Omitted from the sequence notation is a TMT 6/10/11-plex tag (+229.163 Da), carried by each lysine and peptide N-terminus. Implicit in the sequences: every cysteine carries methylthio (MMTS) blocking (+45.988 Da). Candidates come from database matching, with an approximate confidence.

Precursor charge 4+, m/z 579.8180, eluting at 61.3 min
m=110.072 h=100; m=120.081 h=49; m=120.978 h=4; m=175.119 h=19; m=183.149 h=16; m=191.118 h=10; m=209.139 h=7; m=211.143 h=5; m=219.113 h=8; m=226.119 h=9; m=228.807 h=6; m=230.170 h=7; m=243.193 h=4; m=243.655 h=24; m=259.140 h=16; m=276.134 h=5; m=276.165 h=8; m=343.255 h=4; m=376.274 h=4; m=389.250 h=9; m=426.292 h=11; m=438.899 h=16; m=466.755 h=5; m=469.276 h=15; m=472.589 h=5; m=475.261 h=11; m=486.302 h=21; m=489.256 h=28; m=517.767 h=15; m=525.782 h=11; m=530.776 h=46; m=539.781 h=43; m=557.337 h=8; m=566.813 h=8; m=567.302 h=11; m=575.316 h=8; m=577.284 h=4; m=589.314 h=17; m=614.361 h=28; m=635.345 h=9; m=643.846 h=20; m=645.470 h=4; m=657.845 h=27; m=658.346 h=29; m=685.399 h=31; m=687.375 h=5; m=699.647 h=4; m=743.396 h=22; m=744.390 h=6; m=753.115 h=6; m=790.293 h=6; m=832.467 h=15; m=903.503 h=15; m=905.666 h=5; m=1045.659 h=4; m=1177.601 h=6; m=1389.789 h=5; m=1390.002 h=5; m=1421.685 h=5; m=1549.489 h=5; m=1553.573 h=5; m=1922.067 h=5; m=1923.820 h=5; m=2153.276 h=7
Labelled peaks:
110.072,imm H
120.081,imm F
175.119,y1
183.149,int PI-CO
191.118,int AF-CO
211.143,int PI
219.113,int AF
226.119,int GAP
230.170,cleaved tag
243.655,y4++
259.140,y2-NH3
276.134,int FAG
276.165,y2
389.250,y3
426.292,b2
438.899,b10+++
469.276,y4-NH3
486.302,y4
489.256,b7++
530.776,b8-H2O++
539.781,b8++
557.337,b3
575.316,precursor-H2O++++
589.314,b9++
614.361,y6
657.845,b10++
658.346,b10++ iso1
685.399,y7
743.396,b5
832.467,y8
903.503,y9
Rank 1: PVMEGPHTVHVAFAGAPITR, 0.99
Molecular formula: C102[13C]4H167N28[15N]O27S | Calculated mass: 2315.2411 Da | Protein match: Filamin C (FLNC, A0A5F9DNN5) | Precursor neutral mass: 2315.243 Da

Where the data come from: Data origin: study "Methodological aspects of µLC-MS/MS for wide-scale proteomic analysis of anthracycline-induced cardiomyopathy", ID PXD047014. Species: Oryctolagus cuniculus. Sample conditions: strain: New Zealand White; material: left ventricular myocardium; tmt channels: daunorubicin-treated and saline control, 3 animals each. Proteins were cut into peptides with trypsin. Acquisition: HCD on Q Exactive.